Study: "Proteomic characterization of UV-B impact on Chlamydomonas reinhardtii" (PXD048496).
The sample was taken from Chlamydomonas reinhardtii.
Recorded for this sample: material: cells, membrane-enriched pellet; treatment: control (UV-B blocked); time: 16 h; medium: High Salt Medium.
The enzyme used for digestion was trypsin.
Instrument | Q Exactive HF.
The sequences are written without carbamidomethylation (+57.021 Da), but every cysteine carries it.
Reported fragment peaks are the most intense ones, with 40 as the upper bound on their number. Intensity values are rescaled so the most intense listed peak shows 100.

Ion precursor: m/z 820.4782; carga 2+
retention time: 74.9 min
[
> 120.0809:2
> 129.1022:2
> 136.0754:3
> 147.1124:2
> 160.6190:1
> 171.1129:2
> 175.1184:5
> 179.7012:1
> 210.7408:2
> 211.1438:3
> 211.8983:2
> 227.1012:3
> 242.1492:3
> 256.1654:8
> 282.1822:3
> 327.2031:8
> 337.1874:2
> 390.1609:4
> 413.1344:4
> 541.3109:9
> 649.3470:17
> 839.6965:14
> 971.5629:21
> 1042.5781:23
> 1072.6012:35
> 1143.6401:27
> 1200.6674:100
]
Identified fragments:
mz,ion
171.1129,internal LG
175.1184,y1
242.1492,internal QL
256.1654,b3
327.2031,b4
971.5629,y8
1143.6401,y10
1200.6674,y11
Candidate sequences:
1. AALALGTANQLTNILR, 90%
Modified residues: none
Elemental formula: C71H126N22O22
Mass error: +0.1 ppm
Matched intensity: 57%
Bonds covered: 6 of 15
From protein: 15-cis-phytoene synthase (PSY, Q6J214)
Location: 238-253
Protein's organism: Chlamydomonas reinhardtii
Observed mass: 1638.942 Da
Residues the ladder does not order: A1-L3, T7-A8, N9-L15